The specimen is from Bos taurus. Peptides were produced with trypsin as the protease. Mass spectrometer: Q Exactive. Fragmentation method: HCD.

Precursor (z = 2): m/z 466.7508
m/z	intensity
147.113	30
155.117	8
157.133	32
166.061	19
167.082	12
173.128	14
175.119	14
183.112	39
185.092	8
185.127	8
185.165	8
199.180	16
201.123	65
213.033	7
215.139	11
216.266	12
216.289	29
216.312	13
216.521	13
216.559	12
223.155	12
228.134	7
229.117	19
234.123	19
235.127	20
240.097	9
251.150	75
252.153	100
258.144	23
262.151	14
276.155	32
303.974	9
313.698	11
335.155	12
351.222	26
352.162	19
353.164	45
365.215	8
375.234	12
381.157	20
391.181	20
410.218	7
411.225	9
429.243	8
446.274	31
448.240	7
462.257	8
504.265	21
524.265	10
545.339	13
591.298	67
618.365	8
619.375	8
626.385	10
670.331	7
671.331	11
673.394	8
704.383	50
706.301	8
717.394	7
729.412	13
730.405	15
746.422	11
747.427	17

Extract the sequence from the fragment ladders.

In neutral form, the 2+ precursor at m/z 466.7508 has a mass of 931.487 Da.

Stepping through the y ions from the C-terminus, beginning from water plus a proton (19.018):
y1 147.113: +128.095 = K
y2 276.155: +129.042 = E
y3 391.181: +115.026 = D
y4 504.265: +113.084 = L/I
y5 591.298: +87.033 = S
y6 704.383: +113.085 = L/I
From the final y ion to the whole peptide (MH+): 228.11 = possibly D + L/I, or E + V, or M + P (order not shown)

These singly charged ions give only part of the sequence: (228.11 Da)LSLDEK. L is written for L/I.

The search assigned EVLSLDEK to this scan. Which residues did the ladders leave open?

EV weighs 228.111, for the gap of 228.11.
Whole peptide: calculated 931.486 Da, measured 931.487.

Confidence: 99%
Labelled peaks: 147.113: y1, 276.155: y2, 391.181: y3, 504.265: y4, 591.298: y5, 704.383: y6, 229.117: b2, 258.144: y2-H2O, 411.225: b4-H2O, 201.123: a2